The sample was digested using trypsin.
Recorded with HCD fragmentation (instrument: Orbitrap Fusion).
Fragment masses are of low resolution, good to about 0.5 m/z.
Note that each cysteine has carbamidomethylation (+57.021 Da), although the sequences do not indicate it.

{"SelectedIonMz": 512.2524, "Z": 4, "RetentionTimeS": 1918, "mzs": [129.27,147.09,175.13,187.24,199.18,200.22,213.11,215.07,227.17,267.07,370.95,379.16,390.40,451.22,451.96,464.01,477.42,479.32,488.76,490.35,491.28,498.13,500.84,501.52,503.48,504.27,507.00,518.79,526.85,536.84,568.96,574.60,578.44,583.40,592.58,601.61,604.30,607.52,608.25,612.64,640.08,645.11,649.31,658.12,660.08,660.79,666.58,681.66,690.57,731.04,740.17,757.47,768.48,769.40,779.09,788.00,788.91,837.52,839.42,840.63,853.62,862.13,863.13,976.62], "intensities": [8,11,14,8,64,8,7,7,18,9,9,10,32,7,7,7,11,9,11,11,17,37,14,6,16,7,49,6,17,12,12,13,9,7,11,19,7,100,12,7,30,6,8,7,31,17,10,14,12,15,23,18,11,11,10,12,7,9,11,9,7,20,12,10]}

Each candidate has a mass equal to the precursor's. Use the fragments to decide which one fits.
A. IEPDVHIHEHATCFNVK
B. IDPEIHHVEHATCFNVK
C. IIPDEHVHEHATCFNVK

C = IIPDEHVHEHATCFNVK. A count of matched b and y ions gives 13 for A, 12 for B and 16 for C.

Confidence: secure, 99%
Matched peaks:
147.09 → y1
199.18 → a2
227.17 → b2
488.76 → y8²⁺
490.35 → y4-NH3
507.00 → y4
526.85 → b9-H2O²⁺
536.84 → y13³⁺
604.30 → b10²⁺
607.52 → y15³⁺
640.08 → b11²⁺
645.11 → y16³⁺
649.31 → y5-H2O
690.57 → b12²⁺
740.17 → y12²⁺
768.48 → y6
839.42 → y7
862.13 → y14²⁺
976.62 → y8